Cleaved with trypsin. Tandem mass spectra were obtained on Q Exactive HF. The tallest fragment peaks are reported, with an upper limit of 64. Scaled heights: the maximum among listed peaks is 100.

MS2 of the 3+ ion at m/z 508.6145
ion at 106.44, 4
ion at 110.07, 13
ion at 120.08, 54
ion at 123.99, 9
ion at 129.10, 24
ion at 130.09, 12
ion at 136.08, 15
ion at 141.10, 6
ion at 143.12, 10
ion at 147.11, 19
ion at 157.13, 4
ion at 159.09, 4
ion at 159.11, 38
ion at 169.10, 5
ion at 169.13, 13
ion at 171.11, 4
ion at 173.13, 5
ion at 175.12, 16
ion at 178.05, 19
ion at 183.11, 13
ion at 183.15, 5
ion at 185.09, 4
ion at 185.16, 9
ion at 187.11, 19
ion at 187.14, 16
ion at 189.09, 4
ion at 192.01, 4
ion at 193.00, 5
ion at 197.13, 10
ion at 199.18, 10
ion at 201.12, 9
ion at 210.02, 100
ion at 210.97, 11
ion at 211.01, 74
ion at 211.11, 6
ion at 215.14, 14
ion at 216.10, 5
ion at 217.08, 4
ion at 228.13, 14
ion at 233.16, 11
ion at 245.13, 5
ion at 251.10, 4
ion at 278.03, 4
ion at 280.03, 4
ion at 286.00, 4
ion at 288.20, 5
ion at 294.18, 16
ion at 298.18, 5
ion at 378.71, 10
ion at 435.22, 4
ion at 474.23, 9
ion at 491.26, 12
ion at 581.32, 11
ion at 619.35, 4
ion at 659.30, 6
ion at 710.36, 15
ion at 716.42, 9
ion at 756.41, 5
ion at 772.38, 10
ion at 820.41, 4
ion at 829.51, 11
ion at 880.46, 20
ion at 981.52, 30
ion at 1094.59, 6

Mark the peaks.
147.11 [y1], 581.32 [y4], 710.36 [y5], 880.46 [y7], 981.52 [y8], 491.26 [y8++], 1094.59 [y9], 228.13 [b2], 129.10 [y1-H2O], 130.09 [y1-NH3], 211.11 [b2-NH3], 120.08 [Imm-F]

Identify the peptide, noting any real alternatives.
LNTTITGLEMFRK - very high, 99%

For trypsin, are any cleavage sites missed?
The chain stayed uncut after R12, which makes 1.

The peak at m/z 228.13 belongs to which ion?
The peak at m/z 228.13 is assigned to b2, which represents the first 2 residues (LN), charge 1+.

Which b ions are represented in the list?
b2.

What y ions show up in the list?
y1, y4, y5, y7, y8 and y9.